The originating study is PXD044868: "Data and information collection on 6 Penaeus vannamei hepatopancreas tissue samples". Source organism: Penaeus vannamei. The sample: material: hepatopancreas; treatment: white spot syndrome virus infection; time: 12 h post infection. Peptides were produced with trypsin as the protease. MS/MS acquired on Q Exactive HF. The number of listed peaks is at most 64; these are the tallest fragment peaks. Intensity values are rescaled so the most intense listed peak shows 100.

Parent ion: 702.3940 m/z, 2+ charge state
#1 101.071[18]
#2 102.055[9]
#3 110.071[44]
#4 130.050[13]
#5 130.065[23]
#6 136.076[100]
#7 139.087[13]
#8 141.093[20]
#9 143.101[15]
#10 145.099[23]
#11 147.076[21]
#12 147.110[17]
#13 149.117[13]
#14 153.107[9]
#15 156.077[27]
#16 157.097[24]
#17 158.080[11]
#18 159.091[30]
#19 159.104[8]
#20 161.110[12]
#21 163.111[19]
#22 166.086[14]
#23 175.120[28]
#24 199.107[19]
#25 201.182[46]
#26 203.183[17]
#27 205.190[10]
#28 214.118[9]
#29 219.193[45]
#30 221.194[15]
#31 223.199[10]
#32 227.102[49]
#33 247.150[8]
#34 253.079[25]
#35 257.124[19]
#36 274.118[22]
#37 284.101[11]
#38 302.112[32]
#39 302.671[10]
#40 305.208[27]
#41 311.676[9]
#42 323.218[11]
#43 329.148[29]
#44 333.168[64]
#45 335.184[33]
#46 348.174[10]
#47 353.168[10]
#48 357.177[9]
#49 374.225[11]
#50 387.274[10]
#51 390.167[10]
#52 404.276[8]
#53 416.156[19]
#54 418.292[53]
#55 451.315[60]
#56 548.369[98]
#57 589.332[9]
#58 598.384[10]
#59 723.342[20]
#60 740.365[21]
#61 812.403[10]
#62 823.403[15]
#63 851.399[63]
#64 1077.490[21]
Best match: DWNVDLIPK(+304.21) (95%)
PTMs: an iTRAQ 8-plex tag on K9; Chemical formula: C58[13C]7H102N15[15N]O18; Matched intensity: 18%; Bond coverage: 4 of 8; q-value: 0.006; Precursor neutral mass: 1402.773 Da
Fragment annotation: [(451.315, "y1 +K(+304.21)"), (548.369, "y2 +P"), (302.112, "b2 +DW"), (416.156, "b3 +N"), (284.101, "b2-18"), (274.118, "a2"), (159.091, "immonium W")]